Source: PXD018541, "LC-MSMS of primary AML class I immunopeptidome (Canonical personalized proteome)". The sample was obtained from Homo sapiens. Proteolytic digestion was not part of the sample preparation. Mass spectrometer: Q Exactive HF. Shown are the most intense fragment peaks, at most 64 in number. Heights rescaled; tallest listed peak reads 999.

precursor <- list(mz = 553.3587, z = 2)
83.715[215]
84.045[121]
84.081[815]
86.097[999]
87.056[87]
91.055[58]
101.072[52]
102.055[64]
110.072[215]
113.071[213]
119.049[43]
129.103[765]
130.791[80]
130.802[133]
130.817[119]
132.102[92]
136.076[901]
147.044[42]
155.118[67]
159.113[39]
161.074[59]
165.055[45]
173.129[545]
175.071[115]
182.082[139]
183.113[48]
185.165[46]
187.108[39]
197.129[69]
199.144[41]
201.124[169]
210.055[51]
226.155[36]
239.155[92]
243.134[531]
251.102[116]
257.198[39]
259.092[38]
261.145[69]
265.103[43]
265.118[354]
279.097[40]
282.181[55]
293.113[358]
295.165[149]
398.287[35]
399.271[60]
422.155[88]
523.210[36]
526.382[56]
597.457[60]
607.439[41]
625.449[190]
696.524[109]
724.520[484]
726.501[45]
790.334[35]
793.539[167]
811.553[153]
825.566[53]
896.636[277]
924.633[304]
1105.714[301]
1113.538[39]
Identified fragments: 182.08: y1 | 295.17: y2 | 398.29: b3 | 526.38: b4 | 625.45: b5 | 724.52: b6 | 811.55: b7 | 924.63: b8 | 607.44: b5-H2O | 793.54: b7-H2O | 597.46: a5 | 696.52: a6 | 896.64: a8 | 1105.71: prec | 84.08: immonium K-NH3 | 86.10: immonium L/I | 136.08: immonium Y
Interpretation: RIKKVVSIY
Chance of being right: 99%
Calculated monoisotopic mass: 1104.7019 Da | Backbone bonds with an ion: 6 of 8 | From protein: AP-1 complex subunit gamma-1 (AP1G1, O43747) | Taxon: Homo sapiens